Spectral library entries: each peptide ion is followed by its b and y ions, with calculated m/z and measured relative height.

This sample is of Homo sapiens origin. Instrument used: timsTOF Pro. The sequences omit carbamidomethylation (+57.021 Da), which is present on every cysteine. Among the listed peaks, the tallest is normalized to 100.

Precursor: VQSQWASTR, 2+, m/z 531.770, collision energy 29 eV
363.199 70 y3
434.236 100 y4
620.315 81 y5
700.341 51 b6
748.374 31 y6
835.406 81 y7
963.464 54 y8

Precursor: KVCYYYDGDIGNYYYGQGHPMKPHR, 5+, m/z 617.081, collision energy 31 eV
228.171 63 b2
383.213 93 y6²⁺
388.201 64 b3
409.231 89 y3
480.253 61 y8²⁺
537.326 34 y4
551.265 59 b4
572.793 100 y10²⁺
654.325 68 y11²⁺
668.366 48 y5
714.328 20 b5
735.857 56 y12²⁺
765.419 71 y6
817.388 35 y13²⁺
877.391 33 b6
902.920 61 y15²⁺
959.499 15 y8
992.418 63 b7
1164.467 42 b9

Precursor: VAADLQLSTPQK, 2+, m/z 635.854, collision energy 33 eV
357.177 52 b4
372.224 100 y3
470.261 53 b5
473.272 55 y4
560.304 51 y5
598.320 58 b6
673.388 38 y6
711.404 34 b7
798.436 12 b8
801.446 48 y7
914.531 29 y8
1029.557 50 y9
1100.595 29 y10

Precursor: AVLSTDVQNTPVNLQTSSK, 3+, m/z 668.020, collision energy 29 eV
284.197 37 b3
321.177 41 y3
371.229 34 b4
422.225 62 y4
472.277 54 b5
487.269 58 y9²⁺
537.793 59 y10²⁺
550.283 67 y5
587.304 100 b6
663.367 32 y6
686.372 40 b7
777.410 13 y7
814.430 16 b8
859.931 42 y16²⁺
928.473 28 b9
973.531 45 y9
1029.521 13 b10
1074.579 17 y10
1316.680 24 y12

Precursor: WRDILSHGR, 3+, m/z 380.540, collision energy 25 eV
369.199 73 y3
456.231 42 y4
458.215 87 b3
477.267 97 y8²⁺
569.315 60 y5
571.299 68 b4
771.415 100 b6
908.474 25 b7

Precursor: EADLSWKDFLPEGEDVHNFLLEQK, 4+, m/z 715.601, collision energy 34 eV
316.114 52 b3
404.214 55 y3
517.298 38 y4
564.314 65 y9²⁺
621.828 37 y10²⁺
630.382 40 y5
702.309 60 b6
714.859 57 y12²⁺
777.451 32 y6
779.381 85 y13²⁺
827.907 43 y14²⁺
830.404 30 b7
891.493 100 y7
945.431 44 b8
1028.552 22 y8
1092.500 44 b9
1115.508 63 b19²⁺
1127.621 25 y9
1205.584 34 b10
1428.712 38 y12

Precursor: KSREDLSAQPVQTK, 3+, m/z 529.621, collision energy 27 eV
248.160 52 y2
365.198 48 b6²⁺
376.219 43 y3
386.222 36 y7²⁺
408.714 11 b7²⁺
444.233 27 b8²⁺
475.287 44 y4
501.278 26 b4
508.262 100 b9²⁺
543.793 46 y10²⁺
572.340 73 y5
616.305 37 b5
700.399 23 y6
771.436 25 y7
816.421 23 b7
858.468 26 y8
887.458 26 b8
1015.517 32 b9

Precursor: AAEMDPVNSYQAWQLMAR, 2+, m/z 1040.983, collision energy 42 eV
246.156 11 y2
272.124 100 b3
377.197 67 y3
403.165 71 b4
490.281 96 y4
518.192 86 b5
615.244 54 b6
618.339 96 y5
714.313 48 b7
804.419 63 y6
828.356 59 b8
875.456 75 y7
1003.514 18 y8
1166.578 64 y9
1206.510 76 b11
1253.609 23 y10
1367.652 43 y11
1563.774 48 y13

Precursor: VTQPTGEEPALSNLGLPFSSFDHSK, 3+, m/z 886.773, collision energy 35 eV
329.182 33 b3
371.204 30 y3
426.235 39 b4
486.231 28 y4
526.246 100 y9²⁺
527.282 31 b5
611.299 42 y11²⁺
633.299 38 y5
667.841 41 y12²⁺
713.346 5 b7
720.331 40 y6
768.378 38 y14²⁺
807.363 55 y7
842.389 37 b8
908.965 4 y17²⁺
954.432 26 y8
1038.008 24 y19²⁺
1051.484 39 y9
1066.518 43 y20²⁺
1165.569 33 y22²⁺
1221.590 10 y11
1324.638 29 b13

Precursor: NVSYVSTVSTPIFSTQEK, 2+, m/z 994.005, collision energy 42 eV
301.151 58 b3
404.214 51 y3
464.214 69 b4
505.262 98 y4
563.282 68 b5
592.294 64 y5
650.314 53 b6
739.362 20 y6
751.362 38 b7
850.430 100 b8
852.446 43 y7
937.463 30 b9
949.499 62 y8
1050.547 34 y9
1137.579 41 y10
1236.647 25 y11
1337.695 40 y12
1395.715 36 b13
1424.727 58 y13
1523.795 26 y14

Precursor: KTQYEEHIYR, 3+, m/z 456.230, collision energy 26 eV
338.182 46 y2
451.266 38 y3
505.241 72 y7²⁺
588.325 95 y4
619.794 100 y9²⁺
717.368 42 y5
779.357 25 b6
846.410 19 y6
1009.474 37 y7
1137.532 25 y8

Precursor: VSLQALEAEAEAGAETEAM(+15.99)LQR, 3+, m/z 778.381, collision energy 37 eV
303.178 100 y2
416.262 59 y3
428.250 41 b4
499.287 48 b5
563.297 46 y4
634.334 25 y5
741.414 32 b7
763.377 36 y6
812.451 40 b8
864.424 31 y7
941.494 55 b9
1012.531 29 b10
1064.504 28 y9
1121.526 49 y10
1141.573 37 b11
1192.563 47 y11

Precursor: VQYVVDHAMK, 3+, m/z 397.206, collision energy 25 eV
278.153 90 y2
349.190 52 y3
400.210 100 y7²⁺
421.214 89 b7²⁺
486.249 92 y4
522.253 76 b9²⁺
601.276 35 y5
700.345 38 y6
799.413 26 y7

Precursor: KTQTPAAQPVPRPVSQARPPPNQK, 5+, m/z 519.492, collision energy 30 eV
243.637 100 y4²⁺
459.256 50 b4
486.267 42 y4
627.346 54 b6
659.865 77 y12²⁺
680.373 28 y6
698.383 48 b7
826.442 55 b8
836.474 50 y7
884.502 45 y16²⁺
907.511 26 y8